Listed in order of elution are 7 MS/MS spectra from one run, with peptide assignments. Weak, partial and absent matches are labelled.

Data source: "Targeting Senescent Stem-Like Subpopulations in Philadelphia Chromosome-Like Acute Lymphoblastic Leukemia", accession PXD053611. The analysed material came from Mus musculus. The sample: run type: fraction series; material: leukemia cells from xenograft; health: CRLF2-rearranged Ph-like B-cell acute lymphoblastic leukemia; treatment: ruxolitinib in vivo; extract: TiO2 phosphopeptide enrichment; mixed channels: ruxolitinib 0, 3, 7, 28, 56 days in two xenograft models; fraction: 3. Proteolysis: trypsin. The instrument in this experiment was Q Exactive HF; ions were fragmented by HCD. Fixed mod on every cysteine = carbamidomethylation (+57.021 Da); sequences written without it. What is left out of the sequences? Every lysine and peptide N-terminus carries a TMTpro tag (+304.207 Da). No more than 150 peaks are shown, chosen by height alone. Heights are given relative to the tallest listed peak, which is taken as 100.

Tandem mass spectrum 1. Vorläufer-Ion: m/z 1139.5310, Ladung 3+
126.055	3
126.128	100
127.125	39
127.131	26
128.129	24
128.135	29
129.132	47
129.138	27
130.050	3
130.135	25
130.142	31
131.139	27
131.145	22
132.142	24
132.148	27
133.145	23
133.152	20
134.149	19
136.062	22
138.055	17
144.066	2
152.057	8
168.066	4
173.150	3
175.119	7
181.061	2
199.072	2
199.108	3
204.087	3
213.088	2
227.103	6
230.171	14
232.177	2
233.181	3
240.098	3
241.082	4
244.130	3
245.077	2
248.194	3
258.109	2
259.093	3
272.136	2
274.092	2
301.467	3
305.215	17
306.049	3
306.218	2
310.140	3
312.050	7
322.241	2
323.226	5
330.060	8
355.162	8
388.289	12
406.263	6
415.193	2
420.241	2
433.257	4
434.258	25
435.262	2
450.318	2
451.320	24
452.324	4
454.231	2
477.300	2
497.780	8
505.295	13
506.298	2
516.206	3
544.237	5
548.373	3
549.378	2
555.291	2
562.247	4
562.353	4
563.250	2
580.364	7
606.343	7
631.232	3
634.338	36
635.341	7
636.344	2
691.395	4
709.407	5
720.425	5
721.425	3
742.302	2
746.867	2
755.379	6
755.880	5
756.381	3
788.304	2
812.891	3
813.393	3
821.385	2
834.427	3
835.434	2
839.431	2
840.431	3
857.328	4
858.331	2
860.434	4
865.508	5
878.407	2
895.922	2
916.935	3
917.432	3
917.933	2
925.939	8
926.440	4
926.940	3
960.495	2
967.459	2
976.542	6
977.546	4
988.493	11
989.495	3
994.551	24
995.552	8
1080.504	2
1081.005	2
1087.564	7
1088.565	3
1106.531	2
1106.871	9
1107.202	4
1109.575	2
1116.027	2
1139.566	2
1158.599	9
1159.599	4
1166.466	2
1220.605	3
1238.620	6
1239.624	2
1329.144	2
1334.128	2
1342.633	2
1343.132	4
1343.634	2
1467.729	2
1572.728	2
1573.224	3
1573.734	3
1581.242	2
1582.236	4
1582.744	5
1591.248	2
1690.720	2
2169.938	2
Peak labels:
  451.32 y_1
  580.36 y_2
  709.41 y_3
  865.51 y_4
  433.26 y_4 2+
  994.55 y_5
  497.78 y_5 2+
  1109.58 y_6
  555.29 y_6 2+
  1238.62 y_7
  755.38 y_9 2+
  812.89 y_10 2+
  925.94 y_12 2+
  434.26 b_1
  505.30 b_2
  634.34 b_3
  860.43 b_5
  988.49 b_6
  1087.56 b_7
  1158.60 b_8
  562.35 y_2-H2O
  691.40 y_3-H2O
  976.54 y_5-H2O
  1220.61 y_7-H2O
  746.87 y_9-NH3 2+
  916.94 y_12-H2O 2+
  967.46 y_13-H3PO4 2+
  1080.50 y_15-H3PO4 2+
  1116.03 y_16-H3PO4 2+
  1342.63 y_20-H3PO4 2+
  1467.73 b_11-H3PO4
  406.26 a_1
  477.30 a_2
  606.34 a_3
  960.50 a_6
  1106.53 prec-H3PO4 3+
  199.11 int(EP-CO)
  227.10 int(EP)
  240.10 int(EQ-H2O)
  241.08 int(EE-H2O)
  245.08 int(ED)
  258.11 int(EQ)
  259.09 int(EE)
  272.14 int(DR)
  355.16 int(PEQ)
  415.19 int(ERE)
  454.23 int(PEQV)
  516.21 int(EDRD)
  544.24 int(EREE)
  742.30 int(PEDRDE)
  305.22 cleaved tag
  126.13 reporter ion
  127.13 reporter ion
  127.13 reporter ion
  128.13 reporter ion
  128.14 reporter ion
  129.13 reporter ion
  129.14 reporter ion
  130.14 reporter ion
  130.14 reporter ion
  131.14 reporter ion
  131.15 reporter ion
  132.14 reporter ion
  132.15 reporter ion
  133.15 reporter ion
  133.15 reporter ion
  134.15 reporter ion
  306.22 cleaved tag M+1
  435.26 b_1 M+1
  452.32 y_1 M+1
  506.30 b_2 M+1
  635.34 b_3 M+1
  636.34 b_3 M+2
  755.88 y_9 2+ M+1
  756.38 y_9 2+ M+2
  813.39 y_10 2+ M+1
  917.43 y_12-H2O 2+ M+1
  917.93 y_12-H2O 2+ M+2
  926.44 y_12 2+ M+1
  926.94 y_12 2+ M+2
  977.55 y_5-H2O M+1
  989.50 b_6 M+1
  995.55 y_5 M+1
  1081.01 y_15-H3PO4 2+ M+1
  1088.57 b_7 M+1
  1106.87 prec-H3PO4 3+ M+1
  1107.20 prec-H3PO4 3+ M+2
  1159.60 b_8 M+1
  1239.62 y_7 M+1
  1343.13 y_20-H3PO4 2+ M+1
  1343.63 y_20-H3PO4 2+ M+2
Peptide: EAEPEQVAPET(+79.97)PEDRDEDEREEK picked at isotope +1
Estimated probability: 0.99
Formula: C126[13C]14H222N33[15N]4O59P; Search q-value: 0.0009; Protein: DNA (cytosine-5)-methyltransferase 1 (Dnmt1, P13864)

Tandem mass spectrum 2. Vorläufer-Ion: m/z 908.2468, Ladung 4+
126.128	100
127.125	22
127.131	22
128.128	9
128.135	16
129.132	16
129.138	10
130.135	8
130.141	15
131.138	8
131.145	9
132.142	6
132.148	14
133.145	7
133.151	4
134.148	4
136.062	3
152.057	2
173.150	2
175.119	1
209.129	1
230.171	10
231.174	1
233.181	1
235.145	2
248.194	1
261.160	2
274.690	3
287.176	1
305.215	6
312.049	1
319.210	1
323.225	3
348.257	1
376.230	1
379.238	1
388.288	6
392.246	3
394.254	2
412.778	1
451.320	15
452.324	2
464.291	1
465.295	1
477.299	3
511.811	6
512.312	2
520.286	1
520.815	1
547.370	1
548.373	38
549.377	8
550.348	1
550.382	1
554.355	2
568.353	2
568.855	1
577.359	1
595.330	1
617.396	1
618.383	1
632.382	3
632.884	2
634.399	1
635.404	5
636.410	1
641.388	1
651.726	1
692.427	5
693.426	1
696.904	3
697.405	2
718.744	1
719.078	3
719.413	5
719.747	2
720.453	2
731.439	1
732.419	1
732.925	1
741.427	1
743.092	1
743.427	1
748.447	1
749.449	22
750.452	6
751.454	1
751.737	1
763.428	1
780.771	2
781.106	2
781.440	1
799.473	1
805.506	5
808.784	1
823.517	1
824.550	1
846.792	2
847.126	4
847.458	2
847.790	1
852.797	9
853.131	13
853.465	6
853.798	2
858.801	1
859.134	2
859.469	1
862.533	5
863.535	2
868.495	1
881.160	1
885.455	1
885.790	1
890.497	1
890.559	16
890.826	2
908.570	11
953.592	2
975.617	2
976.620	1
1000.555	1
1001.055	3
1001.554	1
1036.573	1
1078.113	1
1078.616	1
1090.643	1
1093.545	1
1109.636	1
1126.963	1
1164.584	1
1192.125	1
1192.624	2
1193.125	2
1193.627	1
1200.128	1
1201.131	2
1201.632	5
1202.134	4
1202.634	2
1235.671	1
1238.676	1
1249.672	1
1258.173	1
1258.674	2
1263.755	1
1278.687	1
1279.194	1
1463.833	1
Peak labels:
  451.32 y_1
  548.37 y_2
  274.69 y_2 2+
  635.40 y_3
  692.43 y_4
  749.45 y_5
  862.53 y_6
  975.62 y_7
  1090.64 y_8
  392.25 b_1
  824.55 b_2
  412.78 b_2 2+
  953.59 b_3
  477.30 b_3 2+
  751.74 b_12 3+
  885.46 b_16 3+
  617.40 y_3-H2O
  618.38 y_3-NH3
  731.44 y_5-H2O
  732.42 y_5-NH3
  511.81 b_4-H3PO4 2+
  568.35 b_5-H3PO4 2+
  1263.76 b_6-H3PO4
  632.38 b_6-H3PO4 2+
  696.90 b_7-H3PO4 2+
  1463.83 b_8-H3PO4
  1078.11 b_12-H3PO4 2+
  1278.69 b_16-H3PO4 2+
  305.22 cleaved tag
  126.13 reporter ion
  127.13 reporter ion
  127.13 reporter ion
  128.13 reporter ion
  128.14 reporter ion
  129.13 reporter ion
  129.14 reporter ion
  130.14 reporter ion
  130.14 reporter ion
  131.14 reporter ion
  131.15 reporter ion
  132.14 reporter ion
  132.15 reporter ion
  133.15 reporter ion
  133.15 reporter ion
  134.15 reporter ion
  452.32 y_1 M+1
  512.31 b_4-H3PO4 2+ M+1
  549.38 y_2 M+1
  550.38 y_2 M+2
  568.86 b_5-H3PO4 2+ M+1
  632.88 b_6-H3PO4 2+ M+1
  636.41 y_3 M+1
  693.43 y_4 M+1
  697.41 b_7-H3PO4 2+ M+1
  750.45 y_5 M+1
  751.45 y_5 M+2
  863.54 y_6 M+1
  885.79 b_16 3+ M+1
  976.62 y_7 M+1
  1078.62 b_12-H3PO4 2+ M+1
  1279.19 b_16-H3PO4 2+ M+1
Peptide: SKES(+79.97)LQEAGKSDANTDLIGGSPK picked at isotope +1
Estimated probability: 0.98
Formula: C128[13C]28H263N32[15N]8O54P; Protein: Monocarboxylate transporter 1 (Slc16a1, P53986)

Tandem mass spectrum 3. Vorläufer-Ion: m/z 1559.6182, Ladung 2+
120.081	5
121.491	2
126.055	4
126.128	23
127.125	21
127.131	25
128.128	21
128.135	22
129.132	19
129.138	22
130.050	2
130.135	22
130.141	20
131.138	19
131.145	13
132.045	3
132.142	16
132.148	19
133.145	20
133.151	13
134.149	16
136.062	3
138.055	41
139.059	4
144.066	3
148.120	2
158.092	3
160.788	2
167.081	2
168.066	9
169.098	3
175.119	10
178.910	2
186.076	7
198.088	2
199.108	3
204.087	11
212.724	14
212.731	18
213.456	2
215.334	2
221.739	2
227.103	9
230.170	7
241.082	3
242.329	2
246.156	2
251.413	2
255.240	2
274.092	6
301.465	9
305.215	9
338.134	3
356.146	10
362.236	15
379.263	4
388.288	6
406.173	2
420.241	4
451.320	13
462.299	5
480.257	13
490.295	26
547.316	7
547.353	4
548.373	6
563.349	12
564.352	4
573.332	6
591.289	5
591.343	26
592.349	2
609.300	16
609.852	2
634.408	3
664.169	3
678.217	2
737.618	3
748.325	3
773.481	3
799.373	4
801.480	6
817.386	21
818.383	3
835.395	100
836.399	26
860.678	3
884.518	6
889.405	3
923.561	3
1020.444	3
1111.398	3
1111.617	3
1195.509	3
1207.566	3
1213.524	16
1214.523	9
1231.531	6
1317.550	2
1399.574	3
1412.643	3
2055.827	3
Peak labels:
  175.12 y_1
  246.16 y_2
  480.26 y_4
  609.30 y_5
  835.40 y_7
  362.24 b_1
  490.30 b_2
  591.34 b_3
  801.48 b_5
  158.09 y_1-NH3
  591.29 y_5-H2O
  817.39 y_7-H2O
  1213.52 y_11-H3PO4
  573.33 b_3-H2O
  884.52 b_6-H3PO4
  1317.55 b_9-H2O
  462.30 a_2
  563.35 a_3
  773.48 a_5
  199.11 int(TP)
  227.10 int(PE)
  338.13 int(PEE-H2O)
  356.15 int(PEE)
  120.08 imm. F
  305.22 cleaved tag
  126.13 reporter ion
  127.13 reporter ion
  127.13 reporter ion
  128.13 reporter ion
  128.14 reporter ion
  129.13 reporter ion
  129.14 reporter ion
  130.14 reporter ion
  130.14 reporter ion
  131.14 reporter ion
  131.15 reporter ion
  132.14 reporter ion
  132.15 reporter ion
  133.15 reporter ion
  133.15 reporter ion
  134.15 reporter ion
  564.35 a_3 M+1
  592.35 b_3 M+1
  818.38 y_7-H2O M+1
  836.40 y_7 M+1
  1214.52 y_11-H3PO4 M+1
Peptide: GQTPLT(+79.97)EGS(+79.97)EDLDGHS(+79.97)DPEESFAR
Estimated probability: 0.85
Also possible: other (0.15)
Formula: C114[13C]7H188N31[15N]2O57P3; Error: +0.1 ppm; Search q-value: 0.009; Protein: Reticulophagy regulator 3 (Retreg3, Q9CQV4)

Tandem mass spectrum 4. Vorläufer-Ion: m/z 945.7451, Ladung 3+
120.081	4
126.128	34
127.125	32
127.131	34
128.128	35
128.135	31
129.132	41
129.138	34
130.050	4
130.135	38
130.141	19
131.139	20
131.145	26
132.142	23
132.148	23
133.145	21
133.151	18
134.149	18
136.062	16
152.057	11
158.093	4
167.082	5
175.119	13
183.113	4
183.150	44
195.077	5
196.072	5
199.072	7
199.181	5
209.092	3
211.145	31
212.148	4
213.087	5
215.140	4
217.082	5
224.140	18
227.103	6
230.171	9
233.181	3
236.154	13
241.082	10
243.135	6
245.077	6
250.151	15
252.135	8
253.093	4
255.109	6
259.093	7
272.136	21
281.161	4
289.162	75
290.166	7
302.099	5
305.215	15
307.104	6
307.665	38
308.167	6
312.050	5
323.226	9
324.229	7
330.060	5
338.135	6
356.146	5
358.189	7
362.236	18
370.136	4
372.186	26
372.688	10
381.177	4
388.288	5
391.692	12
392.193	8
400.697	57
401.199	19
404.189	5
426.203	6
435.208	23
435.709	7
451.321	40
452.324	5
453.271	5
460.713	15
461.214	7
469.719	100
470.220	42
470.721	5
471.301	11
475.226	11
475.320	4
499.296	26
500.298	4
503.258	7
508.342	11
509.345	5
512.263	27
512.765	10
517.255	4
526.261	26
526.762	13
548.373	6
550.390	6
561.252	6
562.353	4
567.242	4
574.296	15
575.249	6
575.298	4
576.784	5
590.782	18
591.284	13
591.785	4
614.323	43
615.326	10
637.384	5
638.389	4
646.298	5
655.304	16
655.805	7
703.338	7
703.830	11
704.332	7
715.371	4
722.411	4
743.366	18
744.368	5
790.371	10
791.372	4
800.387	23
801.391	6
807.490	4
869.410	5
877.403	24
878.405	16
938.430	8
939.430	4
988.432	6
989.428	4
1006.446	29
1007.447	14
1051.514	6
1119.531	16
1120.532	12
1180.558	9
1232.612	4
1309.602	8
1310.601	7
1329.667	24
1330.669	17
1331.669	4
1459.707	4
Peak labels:
  175.12 y_1
  289.16 y_2
  404.19 y_3
  475.23 y_4
  574.30 y_5
  703.34 y_6
  790.37 y_7
  877.40 y_8
  1006.45 y_9
  1119.53 y_10
  1232.61 y_11
  1329.67 y_12
  362.24 b_1
  499.30 b_2
  250.15 b_2 2+
  614.32 b_3
  307.67 b_3 2+
  743.37 b_4
  372.19 b_4 2+
  800.39 b_5
  400.70 b_5 2+
  158.09 y_1-NH3
  272.14 y_2-NH3
  988.43 y_9-H2O
  391.69 b_5-H2O 2+
  869.41 b_6-H3PO4
  435.21 b_6-H3PO4 2+
  575.25 b_8-H3PO4 2+
  471.30 a_2
  715.37 a_4
  183.15 int(PL-CO)
  199.07 int(ES-H2O)
  209.09 int(EP-H2O)
  211.15 int(PL)
  215.14 int(LE-CO)
  217.08 int(ES)
  227.10 int(EP)
  241.08 int(EE-H2O)
  243.14 int(LE)
  245.08 int(DE)
  253.09 int(HD)
  259.09 int(EE)
  302.10 int(DEG)
  324.23 int(PLI)
  338.14 int(EEP-H2O)
  356.15 int(EEP)
  453.27 int(EPLI)
  305.22 cleaved tag
  126.13 reporter ion
  127.13 reporter ion
  127.13 reporter ion
  128.13 reporter ion
  128.14 reporter ion
  129.13 reporter ion
  129.14 reporter ion
  130.14 reporter ion
  130.14 reporter ion
  131.14 reporter ion
  131.15 reporter ion
  132.14 reporter ion
  132.15 reporter ion
  133.15 reporter ion
  133.15 reporter ion
  134.15 reporter ion
  212.15 int(PL) M+1
  290.17 y_2 M+1
  308.17 b_3 2+ M+1
  372.69 b_4 2+ M+1
  392.19 b_5-H2O 2+ M+1
  401.20 b_5 2+ M+1
  435.71 b_6-H3PO4 2+ M+1
  500.30 b_2 M+1
  575.30 y_5 M+1
  615.33 b_3 M+1
  744.37 b_4 M+1
  791.37 y_7 M+1
  801.39 b_5 M+1
  878.41 y_8 M+1
  989.43 y_9-H2O M+1
  1007.45 y_9 M+1
  1120.53 y_10 M+1
  1330.67 y_12 M+1
  1331.67 y_12 M+2
Peptide: GHDEGS(+79.97)S(+79.97)LEEPLIESSEVADNR picked at isotope +1
Estimated probability: 0.99
Formula: C104[13C]7H179N29[15N]2O51P2; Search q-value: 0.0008; Protein: Zinc finger protein Helios (Ikzf2, P81183)

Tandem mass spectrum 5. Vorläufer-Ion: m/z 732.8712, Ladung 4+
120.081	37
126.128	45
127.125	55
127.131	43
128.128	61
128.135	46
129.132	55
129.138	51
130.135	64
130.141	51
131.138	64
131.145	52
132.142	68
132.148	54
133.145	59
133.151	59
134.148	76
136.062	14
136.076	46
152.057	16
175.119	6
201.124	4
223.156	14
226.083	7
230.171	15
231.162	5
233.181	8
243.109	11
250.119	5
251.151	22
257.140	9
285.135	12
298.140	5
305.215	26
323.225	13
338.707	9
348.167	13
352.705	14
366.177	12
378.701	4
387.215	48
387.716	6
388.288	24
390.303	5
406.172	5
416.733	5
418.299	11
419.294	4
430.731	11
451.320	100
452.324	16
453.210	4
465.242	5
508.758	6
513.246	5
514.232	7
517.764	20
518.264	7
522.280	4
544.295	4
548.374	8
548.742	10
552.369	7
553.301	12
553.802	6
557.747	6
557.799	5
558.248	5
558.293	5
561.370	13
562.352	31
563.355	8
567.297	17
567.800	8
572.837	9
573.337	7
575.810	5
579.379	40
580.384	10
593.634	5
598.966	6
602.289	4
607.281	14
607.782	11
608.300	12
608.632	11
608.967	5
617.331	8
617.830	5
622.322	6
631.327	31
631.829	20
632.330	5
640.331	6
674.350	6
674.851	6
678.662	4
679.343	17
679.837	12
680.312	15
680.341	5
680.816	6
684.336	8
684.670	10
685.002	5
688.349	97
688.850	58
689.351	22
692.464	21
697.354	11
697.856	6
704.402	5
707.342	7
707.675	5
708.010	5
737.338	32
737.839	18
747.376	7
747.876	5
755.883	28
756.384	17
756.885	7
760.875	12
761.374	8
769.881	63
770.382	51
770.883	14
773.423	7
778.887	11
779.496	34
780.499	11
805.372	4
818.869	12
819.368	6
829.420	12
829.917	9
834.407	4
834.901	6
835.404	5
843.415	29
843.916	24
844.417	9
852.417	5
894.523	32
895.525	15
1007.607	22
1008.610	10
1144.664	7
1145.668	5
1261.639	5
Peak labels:
  451.32 y_1
  579.38 y_2
  692.46 y_3
  779.50 y_4
  894.52 y_5
  1007.61 y_6
  1144.66 y_7
  572.84 y_7 2+
  231.16 b_1 2+
  704.40 b_3
  352.71 b_3 2+
  680.31 b_9 2+
  737.34 b_10 2+
  818.87 b_11 2+
  561.37 y_2-H2O
  562.35 y_2-NH3
  773.42 b_4-H3PO4
  387.22 b_4-H3PO4 2+
  430.73 b_5-H3PO4 2+
  514.23 b_6-H2O 2+
  517.76 b_7-H3PO4 2+
  557.75 b_7-H2O 2+
  567.30 b_8-H3PO4 2+
  607.28 b_8-H2O 2+
  1261.64 b_9-H3PO4
  631.33 b_9-H3PO4 2+
  688.35 b_10-H3PO4 2+
  769.88 b_11-H3PO4 2+
  843.42 b_12-H3PO4 2+
  201.12 int(SL)
  223.16 int(HL-CO)
  243.11 int(QN)
  251.15 int(HL)
  257.14 int(FH-CO)
  285.14 int(FH)
  366.18 int(HLD)
  406.17 int(QNY)
  453.21 int(HLDS)
  513.25 int(FHLD)
  120.08 imm. F
  136.08 imm. Y
  305.22 cleaved tag
  126.13 reporter ion
  127.13 reporter ion
  127.13 reporter ion
  128.13 reporter ion
  128.14 reporter ion
  129.13 reporter ion
  129.14 reporter ion
  130.14 reporter ion
  130.14 reporter ion
  131.14 reporter ion
  131.15 reporter ion
  132.14 reporter ion
  132.15 reporter ion
  133.15 reporter ion
  133.15 reporter ion
  134.15 reporter ion
  387.72 b_4-H3PO4 2+ M+1
  452.32 y_1 M+1
  518.26 b_7-H3PO4 2+ M+1
  558.25 b_7-H2O 2+ M+1
  563.36 y_2-NH3 M+1
  567.80 b_8-H3PO4 2+ M+1
  573.34 y_7 2+ M+1
  580.38 y_2 M+1
  607.78 b_8-H2O 2+ M+1
  631.83 b_9-H3PO4 2+ M+1
  632.33 b_9-H3PO4 2+ M+2
  680.82 b_9 2+ M+1
  688.85 b_10-H3PO4 2+ M+1
  689.35 b_10-H3PO4 2+ M+2
  737.84 b_10 2+ M+1
  770.38 b_11-H3PO4 2+ M+1
  770.88 b_11-H3PO4 2+ M+2
  780.50 y_4 M+1
  819.37 b_11 2+ M+1
  843.92 b_12-H3PO4 2+ M+1
  844.42 b_12-H3PO4 2+ M+2
  895.53 y_5 M+1
  1008.61 y_6 M+1
  1145.67 y_7 M+1
Peptide: RNES(+79.97)SSSVQNYFHLDSLQK picked at isotope +1
Estimated probability: 0.95
Formula: C111[13C]14H198N31[15N]4O43P

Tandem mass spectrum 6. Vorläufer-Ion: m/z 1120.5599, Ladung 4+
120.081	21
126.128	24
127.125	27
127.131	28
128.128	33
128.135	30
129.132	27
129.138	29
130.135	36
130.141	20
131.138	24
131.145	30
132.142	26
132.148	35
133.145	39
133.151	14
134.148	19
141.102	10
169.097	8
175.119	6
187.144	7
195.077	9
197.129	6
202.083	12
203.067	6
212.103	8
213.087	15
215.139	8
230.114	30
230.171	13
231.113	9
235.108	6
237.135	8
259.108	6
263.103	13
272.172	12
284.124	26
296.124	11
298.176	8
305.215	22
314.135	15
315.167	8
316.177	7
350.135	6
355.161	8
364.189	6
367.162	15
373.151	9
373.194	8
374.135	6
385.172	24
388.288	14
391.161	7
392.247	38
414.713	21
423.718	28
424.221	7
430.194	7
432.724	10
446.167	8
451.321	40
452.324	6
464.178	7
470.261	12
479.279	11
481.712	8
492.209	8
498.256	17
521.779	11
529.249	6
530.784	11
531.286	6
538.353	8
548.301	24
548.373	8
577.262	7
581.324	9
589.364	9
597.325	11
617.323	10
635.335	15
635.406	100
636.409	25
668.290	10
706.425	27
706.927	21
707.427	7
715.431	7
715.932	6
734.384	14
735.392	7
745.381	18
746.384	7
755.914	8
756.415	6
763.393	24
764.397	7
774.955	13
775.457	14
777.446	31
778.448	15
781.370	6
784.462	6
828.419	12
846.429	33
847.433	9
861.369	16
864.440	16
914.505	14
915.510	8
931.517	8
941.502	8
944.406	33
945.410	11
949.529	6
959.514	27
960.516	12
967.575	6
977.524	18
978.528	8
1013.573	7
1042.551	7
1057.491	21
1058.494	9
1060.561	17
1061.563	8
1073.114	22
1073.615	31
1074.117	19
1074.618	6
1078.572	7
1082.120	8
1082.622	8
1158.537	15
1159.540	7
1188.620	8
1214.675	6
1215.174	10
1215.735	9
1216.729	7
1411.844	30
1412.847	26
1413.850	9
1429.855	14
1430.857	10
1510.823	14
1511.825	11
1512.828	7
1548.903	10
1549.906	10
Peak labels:
  451.32 y_1
  538.35 y_2
  635.41 y_3
  392.25 b_1
  479.28 b_2
  861.37 b_5
  1411.84 y_10-H3PO4
  706.43 y_10-H3PO4 2+
  1548.90 y_11-H3PO4
  774.96 y_11-H3PO4 2+
  1073.11 y_17-H3PO4 2+
  1214.68 y_20-H3PO4 2+
  548.30 b_3-H3PO4
  635.34 b_4-H3PO4
  763.39 b_5-H3PO4
  864.44 b_6-H3PO4
  944.41 b_6-H2O
  977.52 b_7-H3PO4
  1057.49 b_7-H2O
  1078.57 b_8-H3PO4
  1158.54 b_8-H2O
  284.12 int(PAD)
  296.12 int(PDT-H2O)
  314.14 int(PDT)
  315.17 int(SNI)
  350.14 int(FDS)
  355.16 int(APAD)
  385.17 int(PDTA)
  391.16 int(QFD)
  430.19 int(DSNI)
  464.18 int(FDSN)
  492.21 int(TQFD)
  498.26 int(PDTAI)
  597.33 int(PDTAIV)
  120.08 imm. F
  305.22 cleaved tag
  126.13 reporter ion
  127.13 reporter ion
  127.13 reporter ion
  128.13 reporter ion
  128.14 reporter ion
  129.13 reporter ion
  129.14 reporter ion
  130.14 reporter ion
  130.14 reporter ion
  131.14 reporter ion
  131.15 reporter ion
  132.14 reporter ion
  132.15 reporter ion
  133.15 reporter ion
  133.15 reporter ion
  134.15 reporter ion
  452.32 y_1 M+1
  636.41 y_3 M+1
  706.93 y_10-H3PO4 2+ M+1
  707.43 y_10-H3PO4 2+ M+2
  764.40 b_5-H3PO4 M+1
  775.46 y_11-H3PO4 2+ M+1
  945.41 b_6-H2O M+1
  978.53 b_7-H3PO4 M+1
  1058.49 b_7-H2O M+1
  1073.62 y_17-H3PO4 2+ M+1
  1074.12 y_17-H3PO4 2+ M+2
  1074.62 y_17-H3PO4 2+ M+3
  1159.54 b_8-H2O M+1
  1215.17 y_20-H3PO4 2+ M+1
  1412.85 y_10-H3PO4 M+1
  1413.85 y_10-H3PO4 M+2
  1549.91 y_11-H3PO4 M+1
Peptide: SSS(+79.97)SQTLTQFDSNIAPADPDTAIVHPVPIRMT(+79.97)PSK picked at isotope +2
Estimated probability: 0.65
Also possible: SSSS(+79.97)QTLTQFDSNIAPADPDTAIVHPVPIRMT(+79.97)PSK picked at isotope +2 (0.20); other (0.15)
The fragments leave the site open.
Protein: RalBP1-associated Eps domain-containing protein 1 (Reps1, O54916)

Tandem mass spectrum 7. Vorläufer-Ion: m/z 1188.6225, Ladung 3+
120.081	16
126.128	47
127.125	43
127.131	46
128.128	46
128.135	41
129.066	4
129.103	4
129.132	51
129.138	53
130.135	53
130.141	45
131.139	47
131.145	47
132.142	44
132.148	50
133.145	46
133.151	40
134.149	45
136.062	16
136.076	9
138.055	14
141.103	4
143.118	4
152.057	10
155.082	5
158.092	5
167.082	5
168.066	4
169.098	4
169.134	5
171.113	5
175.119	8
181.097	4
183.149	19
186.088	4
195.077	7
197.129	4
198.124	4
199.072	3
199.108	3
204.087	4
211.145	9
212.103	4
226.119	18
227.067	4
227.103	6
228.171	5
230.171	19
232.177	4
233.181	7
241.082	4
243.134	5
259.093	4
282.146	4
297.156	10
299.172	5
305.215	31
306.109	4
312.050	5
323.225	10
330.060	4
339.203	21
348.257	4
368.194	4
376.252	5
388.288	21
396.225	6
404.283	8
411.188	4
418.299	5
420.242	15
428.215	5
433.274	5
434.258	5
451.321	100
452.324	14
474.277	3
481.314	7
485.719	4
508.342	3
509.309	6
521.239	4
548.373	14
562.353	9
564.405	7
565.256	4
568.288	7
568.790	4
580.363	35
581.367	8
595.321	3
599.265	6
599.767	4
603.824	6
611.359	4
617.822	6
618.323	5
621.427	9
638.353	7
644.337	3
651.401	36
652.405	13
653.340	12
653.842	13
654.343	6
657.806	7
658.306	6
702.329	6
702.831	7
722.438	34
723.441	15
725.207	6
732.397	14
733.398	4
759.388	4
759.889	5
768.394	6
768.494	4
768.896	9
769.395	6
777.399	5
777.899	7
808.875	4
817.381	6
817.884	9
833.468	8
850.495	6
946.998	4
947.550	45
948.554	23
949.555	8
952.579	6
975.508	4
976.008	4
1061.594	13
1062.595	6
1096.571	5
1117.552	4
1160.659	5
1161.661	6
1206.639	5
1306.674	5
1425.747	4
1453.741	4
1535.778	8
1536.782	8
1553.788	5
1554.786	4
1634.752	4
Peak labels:
  451.32 y_1
  580.36 y_2
  651.40 y_3
  722.44 y_4
  850.50 y_5
  947.55 y_6
  474.28 y_6 2+
  1061.59 y_7
  1160.66 y_8
  420.24 b_1
  702.33 b_11 2+
  562.35 y_2-H2O
  833.47 y_5-NH3
  732.40 b_4-H2O
  568.29 b_9-H3PO4 2+
  617.82 b_10-H3PO4 2+
  657.81 b_10-H2O 2+
  653.34 b_11-H3PO4 2+
  1553.79 b_13-H3PO4
  1634.75 b_13-NH3
  777.40 b_13-H3PO4 2+
  817.38 b_13-H2O 2+
  143.12 int(VA-CO)
  158.09 int(QG-CO)
  171.11 int(VA)
  181.10 int(TP-H2O)
  183.15 int(PL-CO)
  186.09 int(QG)
  198.12 int(PQ-CO)
  199.11 int(TP)
  211.15 int(PL)
  212.10 int(NP)
  226.12 int(PQ)
  243.13 int(LE)
  297.16 int(PQA)
  299.17 int(LQG)
  339.20 int(PLQ)
  368.19 int(PQAA)
  396.23 int(PLQG)
  428.22 int(QGLE)
  509.31 int(PLQGL)
  638.35 int(PLQGLE)
  120.08 imm. F
  305.22 cleaved tag
  126.13 reporter ion
  127.13 reporter ion
  127.13 reporter ion
  128.13 reporter ion
  128.14 reporter ion
  129.13 reporter ion
  129.14 reporter ion
  130.14 reporter ion
  130.14 reporter ion
  131.14 reporter ion
  131.15 reporter ion
  132.14 reporter ion
  132.15 reporter ion
  133.15 reporter ion
  133.15 reporter ion
  134.15 reporter ion
  452.32 y_1 M+1
  568.79 b_9-H3PO4 2+ M+1
  581.37 y_2 M+1
  618.32 b_10-H3PO4 2+ M+1
  652.41 y_3 M+1
  653.84 b_11-H3PO4 2+ M+1
  654.34 b_11-H3PO4 2+ M+2
  658.31 b_10-H2O 2+ M+1
  702.83 b_11 2+ M+1
  723.44 y_4 M+1
  733.40 b_4-H2O M+1
  777.90 b_13-H3PO4 2+ M+1
  817.88 b_13-H2O 2+ M+1
  948.55 y_6 M+1
  949.56 y_6 M+2
  1062.60 y_7 M+1
  1161.66 y_8 M+1
  1554.79 b_13-H3PO4 M+1
Peptide: DRSSGTASS(+79.97)VAFTPLQGLEIVNPQAAEK picked at isotope +2
Estimated probability: 0.35
Also possible: DRSSGTAS(+79.97)SVAFTPLQGLEIVNPQAAEK picked at isotope +2 (0.20); DRS(+79.97)SGTASSVAFTPLQ(+0.98)GLEIVNPQAAEK picked at isotope +1 (0.10); DRSSGT(+79.97)ASSVAFTPLQGLEIVNPQAAEK picked at isotope +2 (0.05); other (0.30)